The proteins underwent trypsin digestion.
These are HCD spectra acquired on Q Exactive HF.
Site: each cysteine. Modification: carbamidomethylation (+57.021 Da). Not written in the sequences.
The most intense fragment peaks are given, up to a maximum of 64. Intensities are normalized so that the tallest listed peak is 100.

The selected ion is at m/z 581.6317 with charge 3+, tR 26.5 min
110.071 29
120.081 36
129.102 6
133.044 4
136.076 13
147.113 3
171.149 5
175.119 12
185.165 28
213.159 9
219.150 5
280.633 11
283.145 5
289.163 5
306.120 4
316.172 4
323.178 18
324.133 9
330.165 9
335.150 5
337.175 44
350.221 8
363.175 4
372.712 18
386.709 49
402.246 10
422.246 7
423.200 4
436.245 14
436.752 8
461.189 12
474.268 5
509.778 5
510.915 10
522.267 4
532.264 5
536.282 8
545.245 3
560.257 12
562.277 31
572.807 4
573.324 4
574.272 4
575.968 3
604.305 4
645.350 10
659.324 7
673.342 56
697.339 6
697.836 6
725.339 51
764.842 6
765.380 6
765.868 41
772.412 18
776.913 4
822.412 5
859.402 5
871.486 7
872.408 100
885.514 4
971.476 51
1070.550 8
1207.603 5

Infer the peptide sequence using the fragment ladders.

Precursor m/z = 581.6317, charge = 3+, neutral mass = 1741.873 Da.

y series, C-terminal residue first, counted from water plus a proton (19.018):
y1 175.119: +156.101 = R
y2 289.163: +114.044 = N
y3 402.246: +113.083 = L/I
y4 562.277: +160.031 = C(+57.02)
y5 725.339: +163.062 = Y
y6 872.408: +147.069 = F
y7 971.476: +99.068 = V
y8 1070.550: +99.074 = V
y9 1207.603: +137.053 = H
How far from the last y ion to MH+? 535.28 = a gap, not read here

For the b series, read from the N-terminus and start from a proton (1.007):
b2 213.159: +212.152 = a gap (could be L/I + V, in either order)
b3 350.221: +137.062 = H
b ion 536.282: +186.061 = a gap (could be W, or A + D, or E + G, in either order)
b ion 673.342: +137.060 = H
b ion 772.412: +99.070 = V
b ion 871.486: +99.074 = V

Result: [212.152]H[186.061]HVVFYCLNR, incomplete where a mass is shown. L = Leu or Ile.

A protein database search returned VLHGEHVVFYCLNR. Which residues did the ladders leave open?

The gap of 212.152 is VL, calculated 212.152.
The gap of 186.061 is GE, calculated 186.064.
The whole peptide comes to 1741.872 Da, against 1741.873 measured.

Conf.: 99%
Peak labels: 175.119 -> y1 | 289.163 -> y2 | 402.246 -> y3 | 562.277 -> y4 | 725.339 -> y5 | 363.175 -> y5²⁺ | 872.408 -> y6 | 971.476 -> y7 | 1070.550 -> y8 | 1207.603 -> y9 | 604.305 -> y9²⁺ | 697.339 -> y11²⁺ | 765.868 -> y12²⁺ | 510.915 -> y12³⁺ | 822.412 -> y13²⁺ | 213.159 -> b2 | 350.221 -> b3 | 536.282 -> b5 | 673.342 -> b6 | 337.175 -> b6²⁺ | 772.412 -> b7 | 386.709 -> b7²⁺ | 871.486 -> b8 | 436.245 -> b8²⁺ | 509.778 -> b9²⁺ | 545.245 -> y4-NH3 | 185.165 -> a2 | 645.350 -> a6 | 306.120 -> int. HGE-H2O | 324.133 -> int. HGE | 423.200 -> int. GEHV | 461.189 -> int. HGEH | 110.071 -> H immonium | 120.081 -> F immonium | 133.044 -> C(cam) immonium | 136.076 -> Y immonium | 697.836 -> y11²⁺+i